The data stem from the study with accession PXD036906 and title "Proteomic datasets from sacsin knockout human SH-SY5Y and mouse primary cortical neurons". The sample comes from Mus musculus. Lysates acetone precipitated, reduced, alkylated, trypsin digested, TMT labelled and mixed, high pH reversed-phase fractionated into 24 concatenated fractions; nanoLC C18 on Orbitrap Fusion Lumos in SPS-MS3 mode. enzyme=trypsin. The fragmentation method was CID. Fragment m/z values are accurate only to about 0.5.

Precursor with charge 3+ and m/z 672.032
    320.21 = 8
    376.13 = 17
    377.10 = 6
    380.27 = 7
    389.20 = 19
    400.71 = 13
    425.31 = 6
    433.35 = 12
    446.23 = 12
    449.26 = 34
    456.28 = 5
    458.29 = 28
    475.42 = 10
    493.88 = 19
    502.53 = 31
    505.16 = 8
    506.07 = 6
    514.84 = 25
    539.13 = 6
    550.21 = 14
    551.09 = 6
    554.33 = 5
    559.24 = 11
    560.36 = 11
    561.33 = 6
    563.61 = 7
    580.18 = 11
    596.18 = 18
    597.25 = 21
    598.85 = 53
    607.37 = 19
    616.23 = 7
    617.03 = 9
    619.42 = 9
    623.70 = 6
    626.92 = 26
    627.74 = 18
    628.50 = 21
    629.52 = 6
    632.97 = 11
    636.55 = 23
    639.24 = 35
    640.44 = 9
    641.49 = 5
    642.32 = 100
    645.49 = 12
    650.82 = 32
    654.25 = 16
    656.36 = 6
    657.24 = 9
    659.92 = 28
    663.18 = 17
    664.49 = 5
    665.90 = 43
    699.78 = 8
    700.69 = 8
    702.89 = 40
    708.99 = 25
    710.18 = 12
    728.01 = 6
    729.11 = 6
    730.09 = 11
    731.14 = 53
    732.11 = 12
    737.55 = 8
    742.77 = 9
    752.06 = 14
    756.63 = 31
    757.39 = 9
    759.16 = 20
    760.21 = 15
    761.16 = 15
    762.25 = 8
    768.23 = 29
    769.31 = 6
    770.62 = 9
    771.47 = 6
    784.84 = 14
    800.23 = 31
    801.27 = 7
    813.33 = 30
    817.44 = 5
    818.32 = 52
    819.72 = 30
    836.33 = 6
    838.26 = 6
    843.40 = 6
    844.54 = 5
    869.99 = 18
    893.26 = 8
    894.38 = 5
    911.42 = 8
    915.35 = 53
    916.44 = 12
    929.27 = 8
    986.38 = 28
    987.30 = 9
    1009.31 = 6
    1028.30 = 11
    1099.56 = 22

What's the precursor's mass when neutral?
The expression (m/z − 1.00728) × 3 evaluates to 2013.074 Da.

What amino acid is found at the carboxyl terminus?
R (arginine).

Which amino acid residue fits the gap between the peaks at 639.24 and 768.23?
Peak-to-peak difference 128.99; matches glutamate (E), residue mass 129.04.

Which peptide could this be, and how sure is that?
[+229.1629]-TDLGDSPLAFEHILTR
Match confidence: very strong, 99%
Close rivals: none

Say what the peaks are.
389.20 (y3) | 639.24 (y5) | 320.21 (y5(2+)) | 768.23 (y6) | 986.38 (y8) | 493.88 (y8(2+)) | 598.85 (y10(2+)) | 642.32 (y11(2+)) | 699.78 (y12(2+)) | 784.84 (y14(2+)) | 559.24 (b3) | 616.23 (b4) | 731.14 (b5) | 818.32 (b6) | 514.84 (b8(2+)) | 623.70 (b10(2+)) | 756.63 (b12(2+)) | 813.33 (b13(2+)) | 869.99 (b14(2+)) | 800.23 (b6-18) | 458.29 (y7(2+) or b7(2+)) | 550.21 (y9(2+) or b9(2+)) | 915.35 (y7 or b7) | 1099.56 (y9 or b9) | 665.90 (precursor-18(3+)) | 640.44 (y5 M+1) | 732.11 (b5 M+1) | 769.31 (y6 M+1) | 801.27 (b6-18 M+1) | 987.30 (y8 M+1)

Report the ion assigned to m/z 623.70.
Assignment for m/z 623.70: b10(2+), i.e. the first 10 residues (TDLGDSPLAF), charge 2+.